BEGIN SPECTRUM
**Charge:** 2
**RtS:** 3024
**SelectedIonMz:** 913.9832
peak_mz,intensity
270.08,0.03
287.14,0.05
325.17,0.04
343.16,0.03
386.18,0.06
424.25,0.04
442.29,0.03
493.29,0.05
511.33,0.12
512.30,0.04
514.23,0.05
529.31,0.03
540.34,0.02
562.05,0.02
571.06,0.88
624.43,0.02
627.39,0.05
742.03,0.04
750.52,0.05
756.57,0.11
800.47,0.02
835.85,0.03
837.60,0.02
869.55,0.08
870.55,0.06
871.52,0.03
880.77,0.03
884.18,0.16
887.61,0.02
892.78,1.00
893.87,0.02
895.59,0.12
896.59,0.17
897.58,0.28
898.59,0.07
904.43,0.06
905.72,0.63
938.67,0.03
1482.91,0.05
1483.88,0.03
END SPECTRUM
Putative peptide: [Carbamyl]-NAVPFDSRPPAVTSGIR
Probability correct: 35%
Runners-up: -
Observed mass: 1825.952 Da
Identified fragments: 800.47 y8 | 897.58 y9 | 571.06 y11 2+ | 750.52 y14 2+ | 270.08 y2-H2O | 756.57 b7-H2O | 898.59 y9 13C

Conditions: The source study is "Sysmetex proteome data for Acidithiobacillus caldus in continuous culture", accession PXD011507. Material from Acidithiobacillus caldus was analysed. Reference proteome of the acidophilic sulfur-oxidising bacterium Acidithiobacillus caldus grown axenically in continuous culture, part of a biomining project studying planktonic and biofilm cells of single and mixed acidophile cultures on chalcopyrite. Proteins were cut into peptides with trypsin. Note that the data were acquired on LTQ Orbitrap Elite with CID fragmentation. Fragment tolerance: 0.5 m/z.